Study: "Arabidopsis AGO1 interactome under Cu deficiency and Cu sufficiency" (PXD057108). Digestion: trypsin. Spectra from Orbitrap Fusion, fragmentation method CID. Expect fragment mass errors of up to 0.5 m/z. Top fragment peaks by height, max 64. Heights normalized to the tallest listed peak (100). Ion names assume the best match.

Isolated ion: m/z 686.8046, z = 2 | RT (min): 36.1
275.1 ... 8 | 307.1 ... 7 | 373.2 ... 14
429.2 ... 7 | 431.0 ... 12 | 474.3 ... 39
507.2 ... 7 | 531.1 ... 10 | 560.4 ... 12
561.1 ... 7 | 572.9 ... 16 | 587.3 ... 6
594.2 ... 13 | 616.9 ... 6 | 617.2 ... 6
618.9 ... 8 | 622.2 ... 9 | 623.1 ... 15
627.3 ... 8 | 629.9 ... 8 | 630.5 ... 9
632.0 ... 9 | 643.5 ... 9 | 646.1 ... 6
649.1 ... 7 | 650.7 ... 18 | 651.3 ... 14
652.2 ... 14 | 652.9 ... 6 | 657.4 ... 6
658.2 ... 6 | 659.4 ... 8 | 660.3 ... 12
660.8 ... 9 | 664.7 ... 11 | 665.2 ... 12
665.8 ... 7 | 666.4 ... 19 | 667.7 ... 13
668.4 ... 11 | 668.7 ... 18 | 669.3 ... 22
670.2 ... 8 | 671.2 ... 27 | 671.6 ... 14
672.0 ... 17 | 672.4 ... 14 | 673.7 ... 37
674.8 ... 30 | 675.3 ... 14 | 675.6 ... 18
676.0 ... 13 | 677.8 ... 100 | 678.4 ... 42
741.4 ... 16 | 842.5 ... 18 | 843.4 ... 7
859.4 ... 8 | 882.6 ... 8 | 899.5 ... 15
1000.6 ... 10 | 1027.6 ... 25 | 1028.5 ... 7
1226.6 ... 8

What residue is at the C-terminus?
Lysine (K)

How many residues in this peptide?
13 residues long.

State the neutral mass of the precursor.
1371.595 Da [(m/z − 1.00728) × 2].

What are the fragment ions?
y2 +C(cam)K (307.1), y4 +SI (507.2), y5 +S (594.2), y6 +F (741.4), y7 +T (842.5), y9 +GQ (1027.6), b3 +C(cam)GG (275.1), b6 +AGQ (531.1), b12 (1226.6), precursor-H2O(2+) (677.8), y7 iso1 (843.4), y9 iso1 (1028.5)

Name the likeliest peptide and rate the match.
#1 C(cam)GGAGQTFSSIC(cam)K [98%]

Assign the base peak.
At m/z 677.8 the ion is precursor-H2O(2+), which denotes the whole peptide after loss of water.

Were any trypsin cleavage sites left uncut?
Missed sites: 0.

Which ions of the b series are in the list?
b3, b6 and b12.

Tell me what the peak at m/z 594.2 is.
m/z 594.2, ion y5, the last 5 residues (SSICK), charge 1+.